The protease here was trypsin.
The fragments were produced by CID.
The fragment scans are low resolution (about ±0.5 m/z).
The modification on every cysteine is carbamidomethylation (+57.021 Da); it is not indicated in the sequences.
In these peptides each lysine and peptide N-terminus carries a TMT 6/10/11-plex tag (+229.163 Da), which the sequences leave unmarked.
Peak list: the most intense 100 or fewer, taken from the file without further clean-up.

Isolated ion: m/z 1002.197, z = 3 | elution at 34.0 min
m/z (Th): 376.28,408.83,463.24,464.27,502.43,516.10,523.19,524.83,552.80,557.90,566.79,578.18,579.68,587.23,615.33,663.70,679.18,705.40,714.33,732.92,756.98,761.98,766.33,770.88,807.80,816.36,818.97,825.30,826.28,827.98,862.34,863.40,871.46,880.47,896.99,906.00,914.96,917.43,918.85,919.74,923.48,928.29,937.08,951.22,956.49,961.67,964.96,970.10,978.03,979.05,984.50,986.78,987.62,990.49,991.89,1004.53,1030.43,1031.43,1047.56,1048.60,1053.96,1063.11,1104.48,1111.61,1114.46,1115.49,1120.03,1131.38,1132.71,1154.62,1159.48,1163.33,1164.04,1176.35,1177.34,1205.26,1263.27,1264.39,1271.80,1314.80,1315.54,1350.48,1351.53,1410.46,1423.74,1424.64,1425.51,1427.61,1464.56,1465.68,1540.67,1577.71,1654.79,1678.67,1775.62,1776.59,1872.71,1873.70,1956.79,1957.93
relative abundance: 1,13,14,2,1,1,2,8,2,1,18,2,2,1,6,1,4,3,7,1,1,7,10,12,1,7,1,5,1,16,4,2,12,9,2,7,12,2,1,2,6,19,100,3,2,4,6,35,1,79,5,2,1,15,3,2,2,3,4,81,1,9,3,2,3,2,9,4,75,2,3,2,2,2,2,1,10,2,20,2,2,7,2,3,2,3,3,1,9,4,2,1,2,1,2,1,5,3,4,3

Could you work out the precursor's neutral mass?
From (m/z − 1.00728) × 3 we get 3003.569 Da.

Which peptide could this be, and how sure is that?
* KNDTSQPPTLNSSQPANSTDSK, very high

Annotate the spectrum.
408.83 (b3^2) | 463.24 (y2) | 464.27 (y2 M+1) | 524.83 (y8^2) | 566.79 (b6^2) | 578.18 (y3) | 615.33 (b7^2) | 679.18 (y4) | 714.33 (b9^2) | 766.33 (y5) | 770.88 (b10^2) | 816.36 (b3) | 827.98 (b11^2) | 871.46 (b12^2) | 880.47 (y6) | 906.00 (b13-H2O^2) | 914.96 (b13^2) | 917.43 (b4) | 928.29 (y16-H2O^2 or y16-NH3^2) | 937.08 (y16^2) | 970.10 (b14-H2O^2) | 979.05 (b14^2) | 1004.53 (b5) | 1031.43 (y8-NH3) | 1048.60 (y8) | 1063.11 (b16^2) | 1120.03 (b17^2) | 1132.71 (b6) | 1159.48 (y9-NH3) | 1176.35 (y9) | 1177.34 (y9 M+1) | 1271.80 (b20^2) | 1350.48 (y11) | 1351.53 (y11 M+1) | 1464.56 (y12) | 1465.68 (y12 M+1) | 1540.67 (b10) | 1577.71 (y13) | 1654.79 (b11) | 1872.71 (y16) | 1873.70 (y16 M+1) | 1956.79 (b14) | 1957.93 (b14 M+1)

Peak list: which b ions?
b3, b4, b5, b6, b7, b9, b10, b11, b12, b13, b14, b16, b17 and b20.

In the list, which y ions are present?
y2, y3, y4, y5, y6, y8, y9, y11, y12, y13 and y16.